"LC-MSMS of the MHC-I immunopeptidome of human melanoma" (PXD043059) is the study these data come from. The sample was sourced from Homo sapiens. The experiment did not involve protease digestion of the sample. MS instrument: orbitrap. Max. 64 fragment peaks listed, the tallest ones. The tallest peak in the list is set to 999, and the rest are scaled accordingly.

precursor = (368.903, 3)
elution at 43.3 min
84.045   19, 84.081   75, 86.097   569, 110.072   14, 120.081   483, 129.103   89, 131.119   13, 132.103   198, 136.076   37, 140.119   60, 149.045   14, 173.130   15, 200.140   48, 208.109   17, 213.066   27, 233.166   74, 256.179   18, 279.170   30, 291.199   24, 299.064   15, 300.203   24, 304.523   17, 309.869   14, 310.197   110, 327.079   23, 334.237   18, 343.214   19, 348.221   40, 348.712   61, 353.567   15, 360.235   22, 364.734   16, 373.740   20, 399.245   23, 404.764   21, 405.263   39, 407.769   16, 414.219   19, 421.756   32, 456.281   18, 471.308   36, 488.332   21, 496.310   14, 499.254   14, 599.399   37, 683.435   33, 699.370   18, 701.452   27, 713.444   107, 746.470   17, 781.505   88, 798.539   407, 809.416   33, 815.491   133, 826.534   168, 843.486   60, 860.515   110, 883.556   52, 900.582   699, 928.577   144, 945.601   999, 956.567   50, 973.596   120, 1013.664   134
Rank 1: RVSKKNIFL
Match probability: 99%
Molecular formula: C51H89N15O12 | Calculated mass: 1103.6815 Da | Explained intensity: 59% | Taxon: Homo sapiens | Stretches of unproven order: R1-V2
Interpreted peaks:
- y1, 132.10
- y2, 279.17
- b2, 256.18
- b3, 343.21
- b4, 471.31
- b5, 599.40
- b5 2+, 300.20
- b6, 713.44
- b7, 826.53
- b8, 973.60
- b5-H2O 2+, 291.20
- b6-H2O 2+, 348.22
- b6-NH3 2+, 348.71
- b7-H2O 2+, 404.76
- b8-NH3, 956.57
- a7, 798.54
- a8, 945.60
- immonium K-NH3, 84.08
- immonium L/I, 86.10
- immonium F, 120.08